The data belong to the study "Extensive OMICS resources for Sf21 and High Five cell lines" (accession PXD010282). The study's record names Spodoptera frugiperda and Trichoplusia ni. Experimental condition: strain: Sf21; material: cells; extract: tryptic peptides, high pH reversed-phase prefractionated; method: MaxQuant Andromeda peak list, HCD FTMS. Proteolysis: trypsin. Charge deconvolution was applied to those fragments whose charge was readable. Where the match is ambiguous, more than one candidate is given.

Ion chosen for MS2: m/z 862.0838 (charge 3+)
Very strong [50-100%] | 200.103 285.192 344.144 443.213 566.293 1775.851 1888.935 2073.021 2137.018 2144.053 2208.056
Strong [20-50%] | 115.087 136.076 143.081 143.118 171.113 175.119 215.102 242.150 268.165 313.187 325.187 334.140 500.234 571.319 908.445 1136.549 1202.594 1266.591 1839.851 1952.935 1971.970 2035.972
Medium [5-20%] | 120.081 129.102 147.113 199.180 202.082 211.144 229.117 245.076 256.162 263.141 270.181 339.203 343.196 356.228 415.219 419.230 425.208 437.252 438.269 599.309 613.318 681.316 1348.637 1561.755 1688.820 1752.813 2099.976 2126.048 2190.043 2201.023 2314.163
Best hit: AAGLATM[+15.9949]ISTM[+15.9949]RPDIDNIDEYVR, probability 0.99
Modified residues: oxidation on M7 and oxidation on M11; Monoisotopic mass: 2583.2309 Da; Measured neutral mass: 2583.230 Da; Order taken from the database: T10-R12, P13-D14, N17-I18, Y21-V22
Ions assigned: internal DID (344.144), b3 (200.103), y19-CH4SO (2208.056), y18-CH4SO (2137.018), y15-CH4SO (1775.851), a4 (285.192), y4 (566.293), y16-CH4SO (1888.935), y15 (1839.851), y1 (175.119), b2 (143.081), y7 (908.445), y17-CH4SO (2035.972), y16 (1952.935), b4 (313.187), y9 (1136.549), internal AGL (242.150), a2 (115.087), imm Y (136.076), y11 (1348.637), internal GLAT (343.196), y18 (2201.023), y14-CH4SO (1688.820), y17 (2099.976), b15 (1561.755), y14 (1752.813), y5 (681.316), y3 (437.252)